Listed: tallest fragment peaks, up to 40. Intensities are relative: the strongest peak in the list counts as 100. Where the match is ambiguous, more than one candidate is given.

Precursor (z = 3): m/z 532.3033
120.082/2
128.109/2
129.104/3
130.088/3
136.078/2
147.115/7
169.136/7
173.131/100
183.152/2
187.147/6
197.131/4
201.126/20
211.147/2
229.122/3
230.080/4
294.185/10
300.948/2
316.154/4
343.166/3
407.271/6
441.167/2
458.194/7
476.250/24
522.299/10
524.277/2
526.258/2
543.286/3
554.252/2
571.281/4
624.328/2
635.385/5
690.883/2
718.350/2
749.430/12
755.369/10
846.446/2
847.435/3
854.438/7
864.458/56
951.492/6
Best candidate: TIIMVLHDLNQAAR 60%
Observed mass: 1593.888 Da
Peak assignments: 187.15 a2, 197.13 b2-H2O, 690.88 y12(2+)

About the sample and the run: Sample conditions: material: bacterial cells; medium: meat simulation medium; time: exponential growth phase. The proteins underwent trypsin digestion. The instrument was Q Exactive HF-X, and the fragmentation method was HCD.